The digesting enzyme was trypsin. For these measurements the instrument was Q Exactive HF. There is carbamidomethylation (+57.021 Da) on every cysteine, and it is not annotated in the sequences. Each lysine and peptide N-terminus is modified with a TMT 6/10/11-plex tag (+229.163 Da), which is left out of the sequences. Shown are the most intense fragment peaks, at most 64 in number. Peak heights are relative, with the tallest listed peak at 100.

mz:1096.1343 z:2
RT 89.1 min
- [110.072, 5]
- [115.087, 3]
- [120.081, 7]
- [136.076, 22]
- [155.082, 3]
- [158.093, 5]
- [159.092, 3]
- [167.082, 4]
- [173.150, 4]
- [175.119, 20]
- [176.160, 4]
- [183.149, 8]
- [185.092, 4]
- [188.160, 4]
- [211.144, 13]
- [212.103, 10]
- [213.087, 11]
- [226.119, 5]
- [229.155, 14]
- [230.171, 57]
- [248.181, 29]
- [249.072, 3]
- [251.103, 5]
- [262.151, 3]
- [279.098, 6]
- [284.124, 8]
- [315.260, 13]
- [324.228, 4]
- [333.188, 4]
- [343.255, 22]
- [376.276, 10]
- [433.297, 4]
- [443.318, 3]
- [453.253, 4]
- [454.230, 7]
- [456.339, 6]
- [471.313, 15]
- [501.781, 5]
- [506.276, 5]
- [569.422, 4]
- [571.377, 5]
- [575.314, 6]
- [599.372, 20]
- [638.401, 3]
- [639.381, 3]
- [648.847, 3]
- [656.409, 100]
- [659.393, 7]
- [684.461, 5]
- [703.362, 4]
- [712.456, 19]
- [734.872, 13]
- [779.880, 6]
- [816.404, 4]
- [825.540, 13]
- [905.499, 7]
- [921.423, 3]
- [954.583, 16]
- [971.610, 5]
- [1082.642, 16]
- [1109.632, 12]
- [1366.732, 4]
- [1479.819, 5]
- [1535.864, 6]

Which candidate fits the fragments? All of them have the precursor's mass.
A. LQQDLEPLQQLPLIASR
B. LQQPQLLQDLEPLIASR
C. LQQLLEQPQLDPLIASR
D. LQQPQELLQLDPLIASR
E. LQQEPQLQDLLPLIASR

Option C.

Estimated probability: 99%
Identified fragments: 158.093: y1-NH3; 175.119: y1; 183.149: internal PL-CO; 185.092: internal DP-CO; 211.144: internal PL; 213.087: internal DP; 226.119: internal QP; 230.171: tag ion; 262.151: y2; 315.260: a1; 324.228: internal PLI; 333.188: y3; 343.255: b1; 443.318: a2; 454.230: internal PQLD; 471.313: b2; 571.377: a3; 599.372: b3; 638.401: y6-H2O; 639.381: y6-NH3; 656.409: y6; 684.461: a4; 712.456: b4; 825.540: b5; 954.583: b6; 1082.642: b7; 1109.632: y10; 1366.732: y12; 1479.819: y13; 1535.864: b11